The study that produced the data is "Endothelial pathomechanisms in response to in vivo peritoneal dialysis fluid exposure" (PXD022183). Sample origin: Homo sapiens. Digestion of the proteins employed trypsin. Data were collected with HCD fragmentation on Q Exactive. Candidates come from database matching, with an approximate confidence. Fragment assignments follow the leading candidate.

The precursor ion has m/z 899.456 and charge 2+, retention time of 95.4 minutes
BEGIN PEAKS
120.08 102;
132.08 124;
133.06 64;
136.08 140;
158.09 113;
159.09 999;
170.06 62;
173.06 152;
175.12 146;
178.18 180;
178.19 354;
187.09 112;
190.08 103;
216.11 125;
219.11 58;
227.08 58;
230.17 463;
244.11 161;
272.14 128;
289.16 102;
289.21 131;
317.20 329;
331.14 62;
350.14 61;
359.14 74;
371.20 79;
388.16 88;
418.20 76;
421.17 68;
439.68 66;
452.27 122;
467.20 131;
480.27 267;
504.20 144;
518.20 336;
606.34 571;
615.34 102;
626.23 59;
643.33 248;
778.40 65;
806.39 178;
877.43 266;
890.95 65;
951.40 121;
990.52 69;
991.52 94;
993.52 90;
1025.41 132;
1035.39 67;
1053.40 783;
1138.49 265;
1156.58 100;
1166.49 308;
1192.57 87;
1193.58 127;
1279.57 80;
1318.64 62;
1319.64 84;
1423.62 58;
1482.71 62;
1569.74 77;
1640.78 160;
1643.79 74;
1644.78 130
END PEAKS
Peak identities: y1 at 175.12, y3 at 289.16, y6 at 606.34, y12 at 1318.64, b1 at 317.20, b2 at 480.27, b3 at 643.33, b4 at 806.39, b5 at 877.43, b6 at 990.52, b8 at 1192.57, y1-17 at 158.09, y3-17 at 272.14, y4-17 at 371.20, a1 at 289.21, a2 at 452.27, a3 at 615.34, a4 at 778.40, SDF internal at 350.14, SDFA internal at 421.17, immonium F at 120.08, immonium Y at 136.08, cleaved tag at 230.17, b8 13C at 1193.58, y12 13C at 1319.64
Possible sequences:
1. [+229.1629]-SYYYAISDFAVGGR (high)
Formula: C81[13C]4H121N18[15N]O24 | Monoisotopic mass: 1796.8936 Da | Cleavages seen: 9 of 13 | Measured neutral mass: 1796.897 Da | Stretches of unproven order: S7-D8, F9-V11